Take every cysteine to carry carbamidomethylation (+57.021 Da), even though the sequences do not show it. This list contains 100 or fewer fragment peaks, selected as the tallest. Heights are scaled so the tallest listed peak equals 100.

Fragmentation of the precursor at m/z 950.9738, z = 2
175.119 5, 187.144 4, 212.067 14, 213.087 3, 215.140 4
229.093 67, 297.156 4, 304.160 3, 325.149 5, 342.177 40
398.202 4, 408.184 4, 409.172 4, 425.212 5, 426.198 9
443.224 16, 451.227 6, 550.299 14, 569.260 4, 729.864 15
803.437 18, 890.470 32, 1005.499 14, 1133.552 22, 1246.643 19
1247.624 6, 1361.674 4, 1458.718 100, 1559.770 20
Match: NNLTPDLQDSPGVVFER - confident, 99%
Modifications: none; Calculated monoisotopic mass: 1899.9327 Da; Error: +0.2 ppm; Bond coverage: 13 of 16; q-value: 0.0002
Peak labels: {"175.119": "y1", "187.144": "int. LT-28", "212.067": "b2-17", "213.087": "int. PD", "215.140": "int. LT", "229.093": "b2", "304.160": "y2", "325.149": "b3-17", "342.177": "b3", "425.212": "b4-18", "426.198": "b4-17", "443.224": "b4", "451.227": "y3", "550.299": "y4", "569.260": "int. PDLQD", "729.864": "y13^2+", "803.437": "y7", "890.470": "y8", "1005.499": "y9", "1133.552": "y10", "1246.643": "y11", "1361.674": "y12", "1458.718": "y13", "1559.770": "y14"}

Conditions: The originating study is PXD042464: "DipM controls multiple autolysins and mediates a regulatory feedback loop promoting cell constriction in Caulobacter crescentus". The specimen is from Caulobacter vibrioides. Sample conditions: strain: NA1000 derivative; material: cells; extract: anti-FLAG co-immunoprecipitation after formaldehyde crosslinking. Digest: trypsin. Acquired on Q Exactive Plus with HCD.